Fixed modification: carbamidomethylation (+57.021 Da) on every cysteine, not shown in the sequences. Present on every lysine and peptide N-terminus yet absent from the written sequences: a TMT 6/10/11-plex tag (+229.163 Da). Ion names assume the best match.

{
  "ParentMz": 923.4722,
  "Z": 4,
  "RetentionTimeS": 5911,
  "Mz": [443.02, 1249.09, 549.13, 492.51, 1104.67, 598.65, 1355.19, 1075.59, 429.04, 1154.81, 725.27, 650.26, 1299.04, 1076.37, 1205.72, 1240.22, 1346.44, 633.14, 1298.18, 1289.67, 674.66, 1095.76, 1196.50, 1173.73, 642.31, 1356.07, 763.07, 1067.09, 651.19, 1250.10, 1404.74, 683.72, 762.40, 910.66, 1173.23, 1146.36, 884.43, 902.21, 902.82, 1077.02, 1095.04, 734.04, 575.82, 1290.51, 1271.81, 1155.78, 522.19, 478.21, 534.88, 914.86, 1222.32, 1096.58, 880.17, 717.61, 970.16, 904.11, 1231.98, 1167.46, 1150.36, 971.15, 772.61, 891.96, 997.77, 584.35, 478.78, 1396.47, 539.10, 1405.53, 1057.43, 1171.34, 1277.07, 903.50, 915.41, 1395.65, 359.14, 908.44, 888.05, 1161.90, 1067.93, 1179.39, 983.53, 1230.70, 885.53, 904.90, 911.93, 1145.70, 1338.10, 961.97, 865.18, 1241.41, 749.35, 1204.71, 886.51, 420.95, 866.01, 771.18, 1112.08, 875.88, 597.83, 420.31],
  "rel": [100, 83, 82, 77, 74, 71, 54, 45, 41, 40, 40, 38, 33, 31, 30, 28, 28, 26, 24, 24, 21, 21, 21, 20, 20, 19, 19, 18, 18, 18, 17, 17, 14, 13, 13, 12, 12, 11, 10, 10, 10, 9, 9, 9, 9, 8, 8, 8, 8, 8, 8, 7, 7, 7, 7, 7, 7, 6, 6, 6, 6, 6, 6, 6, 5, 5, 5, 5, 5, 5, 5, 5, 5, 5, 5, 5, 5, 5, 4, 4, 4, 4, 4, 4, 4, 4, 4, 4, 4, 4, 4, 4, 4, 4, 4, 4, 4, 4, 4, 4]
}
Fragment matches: y8(2+) at 575.82, y15(2+) at 970.16, y17(2+) +PN at 1075.59, y19(2+) +TG at 1154.81, y21(2+) +ST at 1249.09, y22(2+) +V at 1298.18, b1 +E at 359.14, b2 +Y at 522.19, b3 +Q at 650.26, b5 +PH at 884.43, b5(2+) at 443.02, b6 +V at 983.53, b6(2+) at 492.51, b7(2+) +I at 549.13, b8(2+) +V at 598.65, b9(2+) +S at 642.31, b28(3+) at 1173.23, y18-18(2+) at 1095.04, b3 iso1 at 651.19, b5 iso1 at 885.53
Likeliest peptide: EYQPHVIVSTTGPNPFNTLTDRELEEYRR 99%
Formula: C160[13C]4H253N44[15N]O52
Theoretical neutral mass: 3689.8641 Da
Matched intensity: 41%
Bonds covered: 13 of 28
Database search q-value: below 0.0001
Species: Mus musculus
Precursor neutral mass: 3689.860 Da

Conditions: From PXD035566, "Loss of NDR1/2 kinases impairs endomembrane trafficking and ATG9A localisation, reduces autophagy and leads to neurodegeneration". Sample: Mus musculus. The enzyme used for digestion was trypsin. Which instrument and fragmentation? Orbitrap Eclipse and CID. The fragment scans are low resolution (about ±0.5 m/z).